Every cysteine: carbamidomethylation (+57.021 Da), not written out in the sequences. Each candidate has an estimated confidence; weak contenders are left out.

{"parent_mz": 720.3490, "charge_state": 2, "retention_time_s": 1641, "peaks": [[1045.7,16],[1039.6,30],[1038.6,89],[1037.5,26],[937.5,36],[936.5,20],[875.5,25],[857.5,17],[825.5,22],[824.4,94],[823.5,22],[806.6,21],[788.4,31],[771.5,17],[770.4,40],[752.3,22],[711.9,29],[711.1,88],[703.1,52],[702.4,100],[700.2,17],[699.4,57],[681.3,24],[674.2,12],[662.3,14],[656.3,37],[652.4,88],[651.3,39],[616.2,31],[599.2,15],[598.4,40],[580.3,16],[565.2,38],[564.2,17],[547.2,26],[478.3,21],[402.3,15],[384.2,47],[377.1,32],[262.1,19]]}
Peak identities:
262.1	y2 +DK
377.1	y3 +N(deam)
478.3	y4 +T
565.2	y5 +S
652.4	y6 +S
824.4	y8 +TA
937.5	y9 +L
1038.6	y10 +T
402.3	b5
616.2	b7 +TL
788.4	b9 +TA
875.5	b10 +S
547.2	y5-H2O
384.2	b5-H2O
598.4	b7-H2O
699.4	b8-H2O
857.5	b10-H2O
711.1	prec-H2O 2+
599.2	b7-H2O isotope
700.2	b8-H2O isotope
825.5	y8 isotope
1039.6	y10 isotope
Leading candidate: GGTSVTLTASSTN(deam)DK (prob. 95%)
PTMs: deamidation on N13; Chemical formula: C57H98N16O27; Intensity explained: 63%; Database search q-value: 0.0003; Species: Cutibacterium granulosum; Residues whose order the peaks leave open: G1-V5, T8-A9, D14-K15

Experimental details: The sample was prepared from Cutibacterium granulosum DSM 20700. Protein digestion was performed with trypsin. Instrument and fragmentation method: Orbitrap Fusion Lumos, CID. Fragment tolerance: 0.5 m/z.